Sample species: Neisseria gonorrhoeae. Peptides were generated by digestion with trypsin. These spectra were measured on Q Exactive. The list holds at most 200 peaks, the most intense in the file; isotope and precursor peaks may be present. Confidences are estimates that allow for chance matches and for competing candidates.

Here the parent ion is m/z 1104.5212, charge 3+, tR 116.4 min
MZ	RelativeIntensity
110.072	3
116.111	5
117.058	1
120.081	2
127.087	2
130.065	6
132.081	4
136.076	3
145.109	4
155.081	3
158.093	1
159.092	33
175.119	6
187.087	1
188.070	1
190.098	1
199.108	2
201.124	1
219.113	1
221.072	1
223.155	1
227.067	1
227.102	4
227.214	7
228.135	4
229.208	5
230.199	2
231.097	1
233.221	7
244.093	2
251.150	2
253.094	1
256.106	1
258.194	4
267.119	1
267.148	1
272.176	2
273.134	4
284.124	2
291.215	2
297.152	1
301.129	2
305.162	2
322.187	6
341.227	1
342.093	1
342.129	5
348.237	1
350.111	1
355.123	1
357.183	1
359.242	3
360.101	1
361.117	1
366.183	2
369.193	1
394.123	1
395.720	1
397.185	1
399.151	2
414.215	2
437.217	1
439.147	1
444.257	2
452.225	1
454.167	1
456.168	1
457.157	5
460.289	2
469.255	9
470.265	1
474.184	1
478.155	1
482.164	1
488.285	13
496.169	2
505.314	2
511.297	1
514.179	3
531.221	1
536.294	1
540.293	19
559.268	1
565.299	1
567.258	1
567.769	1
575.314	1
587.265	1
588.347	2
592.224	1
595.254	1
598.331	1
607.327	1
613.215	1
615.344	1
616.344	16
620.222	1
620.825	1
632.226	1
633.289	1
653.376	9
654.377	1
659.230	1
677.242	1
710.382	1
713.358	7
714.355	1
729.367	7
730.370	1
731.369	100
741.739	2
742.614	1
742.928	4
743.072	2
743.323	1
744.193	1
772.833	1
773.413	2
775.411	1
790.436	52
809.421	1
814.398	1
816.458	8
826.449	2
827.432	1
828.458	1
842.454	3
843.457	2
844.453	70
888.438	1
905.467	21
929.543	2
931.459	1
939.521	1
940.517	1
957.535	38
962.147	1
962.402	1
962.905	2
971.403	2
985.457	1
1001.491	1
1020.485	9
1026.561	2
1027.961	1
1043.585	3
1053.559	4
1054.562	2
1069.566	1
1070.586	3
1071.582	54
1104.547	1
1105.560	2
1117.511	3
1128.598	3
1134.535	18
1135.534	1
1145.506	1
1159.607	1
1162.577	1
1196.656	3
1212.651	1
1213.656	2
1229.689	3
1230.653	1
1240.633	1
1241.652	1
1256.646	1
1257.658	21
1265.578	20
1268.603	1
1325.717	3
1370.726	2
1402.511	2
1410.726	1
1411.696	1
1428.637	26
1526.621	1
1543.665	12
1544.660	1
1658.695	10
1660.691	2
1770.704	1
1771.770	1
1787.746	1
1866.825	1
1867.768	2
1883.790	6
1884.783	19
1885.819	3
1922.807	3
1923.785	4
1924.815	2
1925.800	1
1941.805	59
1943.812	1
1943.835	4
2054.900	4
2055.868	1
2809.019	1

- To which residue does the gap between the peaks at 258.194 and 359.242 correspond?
  The step is 101.048; threonine (T) has residue mass 101.048 and matches it.

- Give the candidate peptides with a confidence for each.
  [+144.1021]-LTEQDILNWIGPEDDYMNDDHLAFFR
How sure: almost certain

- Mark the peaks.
  731.369 [b5] | 844.453 [b6] | 1941.805 [y16] | 1071.582 [b8] | 790.436 [y6] | 957.535 [b7] | 159.092 [W immonium] | 1428.637 [y11] | 1257.658 [b9] | 905.467 [y7] | 1265.578 [y10] | 1884.783 [y15] | 540.293 [y4] | 1134.535 [y9] | 616.344 [b4] | 488.285 [b3] | 1543.665 [y12] | 1658.695 [y13] | 653.376 [y5] | 469.255 [y3] | 1020.485 [y8] | 816.458 [a6] | 713.358 [b5-H2O] | 322.187 [y2] | 175.119 [y1] | 457.157 [internal PEDD] | 116.111 [reporter] | 342.129 [internal PED] | 1923.785 [y16-H2O] | 2054.900 [y17] | 258.194 [b1] | 145.109 [whole tag] | 273.134 [internal NW-CO] | 228.135 [internal LN] | 1053.559 [b8-H2O] | 227.102 [internal PE] | 1117.511 [y9-NH3] | 136.076 [Y immonium] | 155.081 [internal GP] | 359.242 [b2] | 1043.585 [a8] | 110.072 [H immonium] | 301.129 [internal NW] | 199.108 [internal PE-CO] | 120.081 [F immonium] | 230.199 [a1] | 127.087 [internal GP-CO] | 284.124 [internal GPE] | 399.151 [internal GPED] | 305.162 [y2-NH3] | 588.347 [a4] | 414.215 [internal LNW] | 1867.768 [y15-NH3] | 366.183 [internal AFF] | 1054.562 [b8-H2O M+1] | 962.905 [y16-NH3++] | 773.413 [y6-NH3] | 971.403 [y16++] | 460.289 [a3] | 251.150 [internal HL] | 929.543 [a7] | 826.449 [b6-H2O] | 244.093 [internal QD] | 474.184 [internal TEQD] | 939.521 [b7-H2O] | 1787.746 [y14] | 1135.534 [y9 M+1] | 1770.704 [y14-NH3] | 633.289 [y10++] | 714.355 [b5-H2O M+1] | 1027.961 [y17++] | 1526.621 [y12-NH3] | 253.094 [internal DH] | 1410.726 [b11-NH3] | 1544.660 [y12 M+1] | 567.769 [y9++] | 1240.633 [b9-NH3] | 654.377 [y5 M+1] | 482.164 [internal NDDH] | 598.331 [b4-H2O] | 223.155 [internal HL-CO] | 341.227 [b2-H2O] | 888.438 [y7-NH3] | 827.432 [b6-NH3] | 620.222 [internal PEDDY] | 962.402 [y16-H2O++] | 394.123 [internal DDY] | 219.113 [internal AF] | 395.720 [y6++] | 452.225 [y3-NH3] | 158.093 [y1-NH3] | 342.093 [internal EDD-H2O] | 437.217 [internal DHLA] | 361.117 [internal MND] | 360.101 [internal EDD] | 231.097 [internal TE] | 940.517 [b7-H2O M+1]

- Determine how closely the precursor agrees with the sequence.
  Referenced to the computed m/z of 1104.5194, the error is +1.7 ppm.